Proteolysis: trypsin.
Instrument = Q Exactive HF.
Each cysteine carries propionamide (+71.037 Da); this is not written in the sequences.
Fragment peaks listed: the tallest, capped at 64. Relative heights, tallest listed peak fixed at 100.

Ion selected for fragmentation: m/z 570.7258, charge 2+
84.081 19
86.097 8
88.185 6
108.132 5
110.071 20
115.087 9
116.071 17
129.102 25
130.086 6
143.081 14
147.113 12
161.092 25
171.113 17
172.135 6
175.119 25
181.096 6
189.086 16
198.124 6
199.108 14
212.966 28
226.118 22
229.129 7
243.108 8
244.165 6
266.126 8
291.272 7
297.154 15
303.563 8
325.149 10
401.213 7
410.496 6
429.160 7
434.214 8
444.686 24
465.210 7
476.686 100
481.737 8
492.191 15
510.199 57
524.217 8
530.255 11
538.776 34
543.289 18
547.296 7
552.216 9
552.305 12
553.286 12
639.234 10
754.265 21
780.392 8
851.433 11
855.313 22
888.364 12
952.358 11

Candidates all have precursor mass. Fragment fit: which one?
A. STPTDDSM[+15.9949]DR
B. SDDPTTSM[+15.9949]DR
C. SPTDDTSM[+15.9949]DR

Candidate A.

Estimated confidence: near certain
What each peak is: a2 = 161.092, y1 = 175.119, b2 = 189.086, internal PTDD = 429.160, y8-CH4SO^2 = 444.686, y8^2 = 476.686, y4 = 524.217, y5 = 639.234, y6 = 754.265, y7 = 855.313, y8-CH4SO = 888.364, y8 = 952.358